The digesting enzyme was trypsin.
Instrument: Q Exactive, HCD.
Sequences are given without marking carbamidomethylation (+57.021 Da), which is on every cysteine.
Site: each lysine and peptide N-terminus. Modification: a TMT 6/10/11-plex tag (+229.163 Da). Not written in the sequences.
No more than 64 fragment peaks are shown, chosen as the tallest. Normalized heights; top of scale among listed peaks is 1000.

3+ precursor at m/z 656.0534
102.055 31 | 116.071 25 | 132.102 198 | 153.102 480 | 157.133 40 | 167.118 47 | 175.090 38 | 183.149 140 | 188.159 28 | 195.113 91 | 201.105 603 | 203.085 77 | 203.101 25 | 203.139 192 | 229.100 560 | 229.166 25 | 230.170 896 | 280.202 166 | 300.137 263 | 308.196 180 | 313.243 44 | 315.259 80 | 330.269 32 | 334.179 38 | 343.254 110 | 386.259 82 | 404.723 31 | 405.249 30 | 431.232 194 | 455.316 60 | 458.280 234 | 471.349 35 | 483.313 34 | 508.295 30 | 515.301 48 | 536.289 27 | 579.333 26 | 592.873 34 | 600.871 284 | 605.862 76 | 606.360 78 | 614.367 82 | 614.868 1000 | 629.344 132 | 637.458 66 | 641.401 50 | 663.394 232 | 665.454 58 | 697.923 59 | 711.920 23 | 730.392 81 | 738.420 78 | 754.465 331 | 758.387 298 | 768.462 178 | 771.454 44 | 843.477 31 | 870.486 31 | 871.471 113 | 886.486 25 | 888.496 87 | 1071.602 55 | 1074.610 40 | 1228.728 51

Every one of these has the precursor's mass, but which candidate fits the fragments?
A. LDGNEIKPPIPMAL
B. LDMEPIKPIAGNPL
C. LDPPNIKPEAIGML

Chosen: A (LDGNEIKPPIPMAL).

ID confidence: 99%
Fragment matches: 102.055 is imm(E), 132.102 is y1, 203.139 is y2, 230.170 is cleaved tag, 300.137 is int(PMA), 308.196 is int(PPI), 315.259 is a1, 334.179 is y3, 343.254 is b1, 405.249 is int(PPIP), 431.232 is y4, 458.280 is b2, 515.301 is b3, 536.289 is int(PPIPM), 605.862 is b7-H2O^2+, 606.360 is b7-NH3^2+, 614.868 is b7^2+, 629.344 is b4, 663.394 is b8^2+, 665.454 is int(IKPP), 711.920 is b9^2+, 730.392 is a5, 738.420 is y7, 758.387 is b5, 768.462 is b10^2+, 843.477 is a6, 871.471 is b6, 1228.728 is b7